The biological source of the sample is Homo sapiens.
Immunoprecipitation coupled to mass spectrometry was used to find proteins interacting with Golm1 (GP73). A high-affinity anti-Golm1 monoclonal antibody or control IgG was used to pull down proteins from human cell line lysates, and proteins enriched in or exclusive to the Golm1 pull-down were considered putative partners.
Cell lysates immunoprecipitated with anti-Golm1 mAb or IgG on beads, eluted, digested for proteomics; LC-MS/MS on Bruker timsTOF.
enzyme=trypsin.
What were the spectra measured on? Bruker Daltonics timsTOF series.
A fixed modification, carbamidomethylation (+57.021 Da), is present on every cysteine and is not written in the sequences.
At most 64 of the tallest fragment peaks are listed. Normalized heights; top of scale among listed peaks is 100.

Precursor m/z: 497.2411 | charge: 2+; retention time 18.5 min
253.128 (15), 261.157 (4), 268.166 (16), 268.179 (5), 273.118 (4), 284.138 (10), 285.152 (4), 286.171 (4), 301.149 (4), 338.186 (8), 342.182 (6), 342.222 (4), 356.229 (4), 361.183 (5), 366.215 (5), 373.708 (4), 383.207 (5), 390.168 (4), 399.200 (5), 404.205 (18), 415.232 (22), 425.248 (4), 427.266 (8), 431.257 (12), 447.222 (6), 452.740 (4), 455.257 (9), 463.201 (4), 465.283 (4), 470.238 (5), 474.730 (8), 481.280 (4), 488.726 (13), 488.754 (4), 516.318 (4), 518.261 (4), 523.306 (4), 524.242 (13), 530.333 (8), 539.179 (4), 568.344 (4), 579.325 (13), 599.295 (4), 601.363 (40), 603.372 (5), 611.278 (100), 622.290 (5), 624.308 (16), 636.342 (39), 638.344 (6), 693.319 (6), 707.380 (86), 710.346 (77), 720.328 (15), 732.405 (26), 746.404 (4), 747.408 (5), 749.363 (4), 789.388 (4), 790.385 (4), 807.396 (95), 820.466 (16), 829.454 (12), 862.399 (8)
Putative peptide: WPVSYADR
Estimated confidence: very strong
Also possible: none close
Modifications: none; Theoretical neutral mass: 992.4716 Da; Precursor error: -4.0 ppm; Share of listed intensity explained: 42%; Bond coverage: 5 of 7; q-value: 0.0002; From protein: F-box only protein 30 (FBXO30, Q8TB52); Protein's organism: Homo sapiens; Order not fixed by the main ion series: A6-R8
Interpreted peaks:
  273.118 y2-NH3
  284.138 b2
  361.183 y3
  383.207 b3
  404.205 y7++
  447.222 PVSY internal
  470.238 b4
  488.726 p-NH3++
  518.261 PVSYA internal
  524.242 y4
  611.278 y5
  693.319 y6-NH3
  710.346 y6
  789.388 y7-H2O
  807.396 y7
Apparently also in the isolation window: YPMAVGLNK, charge 2, m/z 496.76; its peaks: y2 261.157, y4 431.257, b4 463.201, y6 601.363, y7 732.405, y8 829.454